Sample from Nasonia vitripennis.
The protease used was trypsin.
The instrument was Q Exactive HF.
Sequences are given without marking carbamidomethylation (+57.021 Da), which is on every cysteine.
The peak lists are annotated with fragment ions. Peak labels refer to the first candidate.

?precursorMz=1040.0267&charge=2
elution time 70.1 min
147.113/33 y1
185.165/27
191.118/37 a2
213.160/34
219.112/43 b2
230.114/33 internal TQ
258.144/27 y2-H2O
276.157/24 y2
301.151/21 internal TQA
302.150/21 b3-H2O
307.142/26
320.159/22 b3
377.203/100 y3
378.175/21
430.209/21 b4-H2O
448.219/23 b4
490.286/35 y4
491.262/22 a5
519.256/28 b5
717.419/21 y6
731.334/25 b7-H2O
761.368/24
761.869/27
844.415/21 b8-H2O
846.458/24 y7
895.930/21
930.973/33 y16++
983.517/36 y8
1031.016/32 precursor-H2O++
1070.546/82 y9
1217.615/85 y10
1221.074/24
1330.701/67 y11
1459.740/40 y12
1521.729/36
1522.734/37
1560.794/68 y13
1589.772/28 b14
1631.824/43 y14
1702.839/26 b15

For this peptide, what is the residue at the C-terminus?
That is lysine (K).

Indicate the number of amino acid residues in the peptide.
A total of 18 residues.

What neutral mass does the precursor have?
2078.039 Da, found by subtracting 1.00728 from the m/z and multiplying the difference by 2.

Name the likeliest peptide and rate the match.
AFTQATELFSHENLITEK
Assignment confidence: very high

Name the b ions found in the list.
b2, b3, b4, b5, b14 and b15.

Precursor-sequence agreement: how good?
Using the theoretical m/z of 1040.0233, one obtains an error of +3.3 ppm.

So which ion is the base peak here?
m/z 377.203 is identified as y3, representing the last 3 residues (TEK), charge 1+.

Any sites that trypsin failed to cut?
Zero.